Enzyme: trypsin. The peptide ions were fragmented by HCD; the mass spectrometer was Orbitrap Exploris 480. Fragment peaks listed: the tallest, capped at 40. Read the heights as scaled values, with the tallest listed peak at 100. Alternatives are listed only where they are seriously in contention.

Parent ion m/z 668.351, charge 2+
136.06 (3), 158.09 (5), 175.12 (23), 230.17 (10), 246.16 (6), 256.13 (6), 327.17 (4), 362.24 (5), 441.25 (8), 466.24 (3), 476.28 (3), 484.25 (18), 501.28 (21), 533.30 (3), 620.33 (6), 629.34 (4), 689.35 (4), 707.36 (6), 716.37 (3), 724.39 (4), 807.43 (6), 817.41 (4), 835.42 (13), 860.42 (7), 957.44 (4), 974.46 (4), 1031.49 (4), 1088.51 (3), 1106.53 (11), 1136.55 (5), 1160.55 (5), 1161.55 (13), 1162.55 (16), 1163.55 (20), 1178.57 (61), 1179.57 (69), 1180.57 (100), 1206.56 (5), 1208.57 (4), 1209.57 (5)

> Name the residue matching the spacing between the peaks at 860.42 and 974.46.
With a residue mass of 114.04, asparagine (N) matches the gap of 114.04.

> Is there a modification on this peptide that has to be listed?
Yes, it has a TMTpro tag on the N-terminus.

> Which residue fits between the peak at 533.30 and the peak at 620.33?
The gap equals 87.03 and corresponds to serine (S), which has a residue mass of 87.03.

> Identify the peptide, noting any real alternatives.
(+304.21)-GNGSSQPGTAR
Match confidence: 99%

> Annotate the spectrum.
y1 175.12
y2 246.16
y5 501.28
y6 629.34
y7 716.37
y9 860.42
y10 974.46
b1 362.24
b2 476.28
b3 533.30
b4 620.33
b5 707.36
b6 835.42
y1-NH3 158.09
y5-NH3 484.25
y10-NH3 957.44
b5-H2O 689.35
b6-H2O 817.41
a6 807.43
internal PGT 256.13
internal PGTA 327.17